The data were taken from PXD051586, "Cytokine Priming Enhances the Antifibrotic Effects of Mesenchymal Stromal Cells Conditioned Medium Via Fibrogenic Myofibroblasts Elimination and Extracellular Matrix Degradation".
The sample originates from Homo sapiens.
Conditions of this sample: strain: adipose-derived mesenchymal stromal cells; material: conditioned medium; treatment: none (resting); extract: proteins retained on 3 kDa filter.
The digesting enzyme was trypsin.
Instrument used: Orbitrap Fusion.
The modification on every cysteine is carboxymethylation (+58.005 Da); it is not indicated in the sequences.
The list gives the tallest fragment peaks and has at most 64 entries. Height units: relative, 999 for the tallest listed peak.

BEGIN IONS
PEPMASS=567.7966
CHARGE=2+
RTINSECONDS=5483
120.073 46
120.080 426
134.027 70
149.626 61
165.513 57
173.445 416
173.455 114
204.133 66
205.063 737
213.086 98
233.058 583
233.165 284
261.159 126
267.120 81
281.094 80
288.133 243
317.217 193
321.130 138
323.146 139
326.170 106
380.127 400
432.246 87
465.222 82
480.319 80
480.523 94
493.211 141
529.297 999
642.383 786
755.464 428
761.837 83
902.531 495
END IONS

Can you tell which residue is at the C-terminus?
It is lysine (K).

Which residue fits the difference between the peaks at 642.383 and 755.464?
The observed gap, 113.081, agrees with the residue mass of leucine or isoleucine (L/I), 113.084.

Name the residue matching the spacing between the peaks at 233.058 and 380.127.
A difference of 147.069 is observed; it matches phenylalanine (F), residue mass 147.068.

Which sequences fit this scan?
ACFILPDLGK (99%)

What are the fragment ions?
120.080 -> imm. F, 204.133 -> y2, 205.063 -> a2, 213.086 -> int. PD, 233.058 -> b2, 233.165 -> int. FI-28, 261.159 -> int. FI, 317.217 -> y3, 326.170 -> int. LPD, 380.127 -> b3, 432.246 -> y4, 493.211 -> b4, 529.297 -> y5, 642.383 -> y6, 755.464 -> y7, 902.531 -> y8

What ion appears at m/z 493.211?
m/z: 493.211 | Ion: b4 | Description: the first 4 residues (ACFI), charge 1+

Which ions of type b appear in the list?
b2, b3 and b4.

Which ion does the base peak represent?
m/z 529.297 is assigned as y5, that is, the last 5 residues (PDLGK), charge 1+.